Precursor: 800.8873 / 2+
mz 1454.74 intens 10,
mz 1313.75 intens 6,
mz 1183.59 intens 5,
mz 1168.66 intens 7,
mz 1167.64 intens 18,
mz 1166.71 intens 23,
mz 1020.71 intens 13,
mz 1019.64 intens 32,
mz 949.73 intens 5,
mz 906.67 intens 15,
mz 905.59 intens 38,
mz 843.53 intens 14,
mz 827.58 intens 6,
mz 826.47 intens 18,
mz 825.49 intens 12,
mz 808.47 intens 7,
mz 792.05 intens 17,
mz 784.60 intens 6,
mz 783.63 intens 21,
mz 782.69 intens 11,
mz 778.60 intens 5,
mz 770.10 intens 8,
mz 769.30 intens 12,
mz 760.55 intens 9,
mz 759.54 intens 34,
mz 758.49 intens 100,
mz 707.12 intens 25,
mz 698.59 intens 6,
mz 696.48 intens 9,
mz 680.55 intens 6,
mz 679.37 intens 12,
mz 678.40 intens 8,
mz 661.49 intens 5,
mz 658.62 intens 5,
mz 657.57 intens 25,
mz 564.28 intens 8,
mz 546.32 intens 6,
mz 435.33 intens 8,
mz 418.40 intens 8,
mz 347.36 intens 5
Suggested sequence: TSVM(+15.99)FNFPDQATVK, 99%
Modifications: oxidation on M4; Elemental formula: C71H109N17O23S; Intensity explained: 83%; Cleavages seen: 11 of 13; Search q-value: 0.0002; Precursor neutral mass: 1599.760 Da
What each peak is:
347.36,y3
418.40,y4
546.32,y5
661.49,y6
758.49,y7
905.59,y8
1019.64,y9
1166.71,y10
1313.75,y11
657.57,y11^2
707.12,y12^2
435.33,b4
696.48,b6
843.53,b7
1183.59,b10
1454.74,b13
564.28,b5-H2O
678.40,b6-H2O
679.37,b6-NH3
825.49,b7-H2O
826.47,b7-NH3
792.05,precursor-H2O^2
680.55,b6-NH3 iso1
759.54,y7 iso1
827.58,b7-NH3 iso1
906.67,y8 iso1
1020.71,y9 iso1
1167.64,y10 iso1

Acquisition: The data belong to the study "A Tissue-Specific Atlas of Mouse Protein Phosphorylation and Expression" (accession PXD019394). Taxonomy: Mus musculus. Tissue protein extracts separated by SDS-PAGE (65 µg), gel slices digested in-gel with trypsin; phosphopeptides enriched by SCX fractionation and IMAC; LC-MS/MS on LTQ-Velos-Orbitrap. Proteins were digested with trypsin. Tandem mass spectra were obtained by CID. Low-resolution MS/MS; allow 0.5 m/z on fragment masses.